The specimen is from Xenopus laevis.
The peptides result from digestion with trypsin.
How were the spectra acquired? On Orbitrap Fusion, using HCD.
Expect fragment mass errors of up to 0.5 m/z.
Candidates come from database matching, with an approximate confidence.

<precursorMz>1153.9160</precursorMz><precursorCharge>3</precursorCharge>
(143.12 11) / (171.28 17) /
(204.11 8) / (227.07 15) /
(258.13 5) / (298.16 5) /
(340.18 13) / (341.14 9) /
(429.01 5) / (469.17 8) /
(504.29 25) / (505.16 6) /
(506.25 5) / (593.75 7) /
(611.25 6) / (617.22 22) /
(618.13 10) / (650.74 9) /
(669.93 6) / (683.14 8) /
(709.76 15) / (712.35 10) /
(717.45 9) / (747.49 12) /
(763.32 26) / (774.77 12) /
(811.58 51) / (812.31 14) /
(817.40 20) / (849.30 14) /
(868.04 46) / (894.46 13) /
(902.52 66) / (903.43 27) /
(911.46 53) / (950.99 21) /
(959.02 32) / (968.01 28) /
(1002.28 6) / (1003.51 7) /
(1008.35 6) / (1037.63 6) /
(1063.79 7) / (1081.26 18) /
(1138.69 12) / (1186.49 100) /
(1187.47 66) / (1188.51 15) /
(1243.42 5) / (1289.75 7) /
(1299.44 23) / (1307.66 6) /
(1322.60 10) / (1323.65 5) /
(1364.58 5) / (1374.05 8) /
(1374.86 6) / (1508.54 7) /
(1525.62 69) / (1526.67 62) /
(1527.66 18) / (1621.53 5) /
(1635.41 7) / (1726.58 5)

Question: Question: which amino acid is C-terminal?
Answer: Lysine [K].

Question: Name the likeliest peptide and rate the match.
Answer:
1) AVLGNKEHQSENGQEISLPELPSGQTVIGQDGK [0.99]

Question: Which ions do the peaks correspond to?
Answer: 143.12 = a2+, 171.28 = b4++ or b2+, 204.11 = y2+, 429.01 = y4-H2O+, 504.29 = y5+, 505.16 = y5+ isotope, 593.75 = y12++, 617.22 = y6+, 618.13 = y6+ isotope, 712.35 = b7+, 763.32 = y15++, 811.58 = b15++, 817.40 = y8+, 849.30 = b8+, 868.04 = b16++, 902.52 = b17-H2O++, 911.46 = b17++, 959.02 = b18-H2O++, 968.01 = b18++, 1002.28 = y10+, 1081.26 = b20++, 1186.49 = y12+, 1187.47 = y12+ isotope, 1299.44 = y13+, 1307.66 = b12+, 1322.60 = b25++, 1364.58 = b13+, 1508.54 = y15-NH3+, 1525.62 = y15+, 1526.67 = y15+ isotope, 1621.53 = b15+

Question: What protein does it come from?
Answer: Uncharacterized protein LOC100049128 isoform X1 (siva1.S, A0A8J1LMK9), residues 52 to 84; the same sequence is also encoded elsewhere (other genes: 1).

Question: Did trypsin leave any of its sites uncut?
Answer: The enzyme failed to cut after K6, giving a count of 1.

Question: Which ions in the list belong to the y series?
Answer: y2, y5, y6, y8, y10, y12, y13 and y15.

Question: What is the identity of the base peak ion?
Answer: The identity of the m/z 1186.49 peak is y12+: the last 12 residues (PSGQTVIGQDGK), charge 1+.